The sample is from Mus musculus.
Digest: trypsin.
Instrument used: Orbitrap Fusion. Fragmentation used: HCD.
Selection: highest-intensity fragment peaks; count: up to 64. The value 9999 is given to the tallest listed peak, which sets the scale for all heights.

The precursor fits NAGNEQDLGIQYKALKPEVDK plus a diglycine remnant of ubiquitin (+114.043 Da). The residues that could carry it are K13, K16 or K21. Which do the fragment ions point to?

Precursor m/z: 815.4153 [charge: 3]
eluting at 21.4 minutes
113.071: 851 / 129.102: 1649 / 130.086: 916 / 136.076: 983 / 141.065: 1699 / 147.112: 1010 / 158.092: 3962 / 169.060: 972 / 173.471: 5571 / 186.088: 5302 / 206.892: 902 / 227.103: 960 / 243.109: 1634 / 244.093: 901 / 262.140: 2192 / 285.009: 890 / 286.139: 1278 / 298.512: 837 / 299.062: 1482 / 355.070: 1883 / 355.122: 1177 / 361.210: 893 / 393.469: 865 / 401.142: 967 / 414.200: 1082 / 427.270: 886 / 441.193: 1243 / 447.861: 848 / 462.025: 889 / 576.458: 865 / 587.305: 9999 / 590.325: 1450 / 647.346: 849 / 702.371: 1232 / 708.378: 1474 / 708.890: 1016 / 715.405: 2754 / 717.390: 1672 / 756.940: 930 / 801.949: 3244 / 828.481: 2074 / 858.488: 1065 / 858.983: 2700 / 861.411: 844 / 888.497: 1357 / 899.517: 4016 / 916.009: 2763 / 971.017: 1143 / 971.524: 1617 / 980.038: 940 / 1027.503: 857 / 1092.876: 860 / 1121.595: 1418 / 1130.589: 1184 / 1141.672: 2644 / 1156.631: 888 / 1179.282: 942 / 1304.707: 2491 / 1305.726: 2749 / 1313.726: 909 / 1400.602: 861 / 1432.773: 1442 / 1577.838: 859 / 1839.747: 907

The signal assigned to y6 at 715.405, y7 at 828.481 and y8 at 899.517 is compatible with K13 and not with K16. The observation of y5 at 587.305, y6 at 715.405 and y8 at 899.517 is consistent with K13 and inconsistent with K21. site: K13 | peptide: NAGNEQDLGIQYK(gg)ALKPEVDK.

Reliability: 0.99
Annotation:
147.11  y1
262.14  y2
361.21  y3
587.31  y5
715.41  y6
828.48  y7
899.52  y8
1141.67  y9
1304.71  y10
1432.77  y11
801.95  y13++
858.49  y14++
916.01  y15++
980.04  y16++
186.09  b2
243.11  b3
129.10  y1-H2O
130.09  y1-NH3
708.38  y11-NH3++
971.02  y16-H2O++
971.52  y16-NH3++
169.06  b2-NH3
158.09  a2
227.10  int PE
244.09  int NE
286.14  int DLG
414.20  int QDLG
136.08  immonium Y